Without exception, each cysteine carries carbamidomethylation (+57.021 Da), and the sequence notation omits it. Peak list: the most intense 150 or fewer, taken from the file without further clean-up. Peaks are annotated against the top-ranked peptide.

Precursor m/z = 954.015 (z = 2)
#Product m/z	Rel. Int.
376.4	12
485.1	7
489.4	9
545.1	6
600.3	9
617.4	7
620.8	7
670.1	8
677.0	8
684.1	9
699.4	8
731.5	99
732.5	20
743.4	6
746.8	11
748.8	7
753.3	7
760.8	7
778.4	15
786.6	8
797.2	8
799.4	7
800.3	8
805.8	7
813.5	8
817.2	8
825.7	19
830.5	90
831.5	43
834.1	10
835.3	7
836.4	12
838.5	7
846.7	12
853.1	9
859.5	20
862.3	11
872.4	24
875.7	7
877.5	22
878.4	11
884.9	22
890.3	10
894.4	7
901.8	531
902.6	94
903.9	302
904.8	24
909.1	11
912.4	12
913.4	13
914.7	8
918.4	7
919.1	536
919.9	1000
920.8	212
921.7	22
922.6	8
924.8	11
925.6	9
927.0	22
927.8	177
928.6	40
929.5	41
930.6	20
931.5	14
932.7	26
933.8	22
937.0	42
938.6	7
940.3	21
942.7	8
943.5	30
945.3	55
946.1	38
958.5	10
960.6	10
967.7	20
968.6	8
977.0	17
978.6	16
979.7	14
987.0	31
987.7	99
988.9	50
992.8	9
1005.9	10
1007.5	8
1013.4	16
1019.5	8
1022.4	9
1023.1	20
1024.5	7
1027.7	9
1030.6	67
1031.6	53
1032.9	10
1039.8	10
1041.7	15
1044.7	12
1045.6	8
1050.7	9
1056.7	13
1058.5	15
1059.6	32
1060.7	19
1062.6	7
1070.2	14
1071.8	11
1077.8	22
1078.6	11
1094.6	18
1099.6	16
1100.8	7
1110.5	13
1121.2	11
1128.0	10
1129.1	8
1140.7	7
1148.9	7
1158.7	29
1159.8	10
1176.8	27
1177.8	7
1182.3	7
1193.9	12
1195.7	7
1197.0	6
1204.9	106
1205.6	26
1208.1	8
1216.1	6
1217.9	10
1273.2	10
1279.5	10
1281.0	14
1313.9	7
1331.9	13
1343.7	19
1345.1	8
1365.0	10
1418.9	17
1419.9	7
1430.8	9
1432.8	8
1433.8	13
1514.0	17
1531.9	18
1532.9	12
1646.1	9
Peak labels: 731.5 y6, 830.5 y7, 1030.6 y9, 945.3 parent-H2O^2, 1031.6 y9 M+1, 831.5 y7 M+1, 929.5 y8, 1059.6 b10-H2O, 1158.7 b11-H2O, 1176.8 b11, 877.5 b8, 1077.8 b10, 930.6 y8 M+1, 732.5 y6 M+1, 1060.7 b10-H2O M+1, 878.4 b8 M+1, 1078.6 b10 M+1, 1159.8 b11-H2O M+1, 1177.8 b11 M+1
Likeliest peptide: LYVVTDSVTVVNQLNSR - 0.90
Molecular formula: C83H139N23O28; Monoisotopic mass: 1906.0160 Da; Cleavages seen: 4 of 16; Order not fixed by the main ion series: L1-V8, N12-R17

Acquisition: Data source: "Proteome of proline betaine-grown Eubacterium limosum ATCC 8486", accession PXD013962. organism=Eubacterium limosum. Anaerobic cultures harvested at OD600 0.45; cryogrinding, RIPA and urea/thiourea lysis, TCA precipitation, trypsin digestion; 2D LC (high-pH C18, 8 fractions, then low-pH C18) on Orbitrap Fusion with CID/ETD ion-trap MS2. Recorded for this sample: strain: ATCC 8486; material: cells; medium: defined medium with 50 mM proline betaine; treatment: growth substrate proline betaine. Digest: trypsin. The mass spectrometer was Orbitrap Fusion. Expect fragment mass errors of up to 0.5 m/z.